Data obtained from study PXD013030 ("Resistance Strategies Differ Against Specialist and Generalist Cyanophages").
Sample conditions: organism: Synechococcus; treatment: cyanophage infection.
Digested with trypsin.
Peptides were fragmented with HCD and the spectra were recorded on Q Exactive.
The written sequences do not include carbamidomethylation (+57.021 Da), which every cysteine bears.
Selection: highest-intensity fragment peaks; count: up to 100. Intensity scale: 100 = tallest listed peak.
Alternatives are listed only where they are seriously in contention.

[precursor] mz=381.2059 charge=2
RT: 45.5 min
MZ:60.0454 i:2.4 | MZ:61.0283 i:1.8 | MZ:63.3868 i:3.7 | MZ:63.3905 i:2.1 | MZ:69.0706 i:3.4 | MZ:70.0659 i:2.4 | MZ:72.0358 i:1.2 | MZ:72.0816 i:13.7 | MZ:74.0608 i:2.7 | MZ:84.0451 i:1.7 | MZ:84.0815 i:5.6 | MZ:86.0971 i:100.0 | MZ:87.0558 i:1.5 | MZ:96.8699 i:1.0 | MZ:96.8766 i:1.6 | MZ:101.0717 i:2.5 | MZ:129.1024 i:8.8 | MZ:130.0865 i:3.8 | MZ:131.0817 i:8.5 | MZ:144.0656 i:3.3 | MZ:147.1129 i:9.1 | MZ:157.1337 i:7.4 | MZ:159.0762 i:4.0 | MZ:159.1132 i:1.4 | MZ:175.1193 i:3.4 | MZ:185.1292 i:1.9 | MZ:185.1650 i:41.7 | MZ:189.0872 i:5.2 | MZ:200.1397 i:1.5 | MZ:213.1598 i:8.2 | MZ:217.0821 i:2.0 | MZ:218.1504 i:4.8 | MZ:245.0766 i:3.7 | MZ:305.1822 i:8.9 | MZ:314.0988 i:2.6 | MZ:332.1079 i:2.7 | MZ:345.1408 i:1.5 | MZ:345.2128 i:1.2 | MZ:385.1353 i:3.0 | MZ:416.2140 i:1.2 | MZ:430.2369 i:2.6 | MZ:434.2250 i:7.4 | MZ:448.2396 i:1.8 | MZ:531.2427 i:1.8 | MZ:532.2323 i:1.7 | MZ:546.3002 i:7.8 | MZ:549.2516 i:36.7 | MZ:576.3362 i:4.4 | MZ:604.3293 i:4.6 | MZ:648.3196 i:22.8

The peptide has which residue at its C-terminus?
Lysine [K].

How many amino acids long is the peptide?
The peptide is 7 residues long.

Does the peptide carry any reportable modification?
None to report.

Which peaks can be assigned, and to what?
147.11 -> y_1 +K, 218.15 -> y_2 +A, 305.18 -> y_3 +S, 434.23 -> y_4 +E, 549.25 -> y_5 +D, 648.32 -> y_6 +V, 213.16 -> b_2 +IV, 129.10 -> y_1-H2O, 130.09 -> y_1-NH3, 200.14 -> y_2-H2O, 416.21 -> y_4-H2O, 531.24 -> y_5-H2O, 185.17 -> a_2, 131.08 -> internal-SA-CO, 159.08 -> internal-SA, 189.09 -> internal-ES-CO, 217.08 -> internal-ES, 245.08 -> internal-DE, 314.10 -> internal-DES-H2O, 332.11 -> internal-DES, 60.05 -> Imm-S, 72.08 -> Imm-V, 84.05 -> Imm-E-H2O, 84.08 -> Imm-K-NH3, 86.10 -> Imm-L/I

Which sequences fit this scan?
IVDESAK - 0.99